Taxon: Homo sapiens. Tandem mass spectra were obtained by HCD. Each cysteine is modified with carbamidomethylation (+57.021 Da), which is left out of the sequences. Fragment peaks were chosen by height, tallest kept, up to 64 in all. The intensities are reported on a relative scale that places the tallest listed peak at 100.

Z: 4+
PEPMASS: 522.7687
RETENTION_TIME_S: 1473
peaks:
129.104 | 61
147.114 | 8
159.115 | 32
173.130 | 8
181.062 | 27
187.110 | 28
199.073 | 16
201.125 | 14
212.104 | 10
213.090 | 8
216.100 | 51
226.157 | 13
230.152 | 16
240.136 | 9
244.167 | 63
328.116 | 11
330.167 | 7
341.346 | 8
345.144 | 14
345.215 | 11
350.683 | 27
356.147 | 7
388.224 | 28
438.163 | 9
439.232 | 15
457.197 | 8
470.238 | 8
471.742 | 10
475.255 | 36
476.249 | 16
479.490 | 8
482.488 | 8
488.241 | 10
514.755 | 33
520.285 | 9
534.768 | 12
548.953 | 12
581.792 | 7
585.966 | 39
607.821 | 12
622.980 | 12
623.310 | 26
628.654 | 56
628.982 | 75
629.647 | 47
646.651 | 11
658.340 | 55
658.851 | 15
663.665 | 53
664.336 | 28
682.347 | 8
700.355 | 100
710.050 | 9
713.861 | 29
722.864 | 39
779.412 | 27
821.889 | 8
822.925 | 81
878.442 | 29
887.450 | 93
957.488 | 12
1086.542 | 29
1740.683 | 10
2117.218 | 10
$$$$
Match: VSQESLETKEEKPEETPK
Chance of being right: 99%
PTMs: none
Chemical formula: C88H146N22O36
Theoretical neutral mass: 2087.0270 Da
Matched intensity: 62%
Bonds covered: 14 of 17
Species: Homo sapiens
Precursor neutral mass: 2087.046 Da
Peak labels: 147.114 y1 | 244.167 y2 | 345.215 y3 | 700.355 y6 | 350.683 y6^2+ | 957.488 y8 | 1086.542 y9 | 607.821 y10^2+ | 658.340 y11^2+ | 439.232 y11^3+ | 722.864 y12^2+ | 779.412 y13^2+ | 822.925 y14^2+ | 548.953 y14^3+ | 887.450 y15^2+ | 663.665 y17^3+ | 187.110 b2 | 129.104 y1-H2O | 226.157 y2-H2O | 682.347 y6-H2O | 534.768 y9-H2O^2+ | 713.861 y12-H2O^2+ | 878.442 y15-H2O^2+ | 159.115 a2 | 173.130 SL-CO internal | 201.125 SL internal | 216.100 SQ internal | 230.152 TK internal | 330.167 ESL internal | 345.144 SQE internal | 356.147 PEE internal | 457.197 PEET internal | 488.241 ETKE internal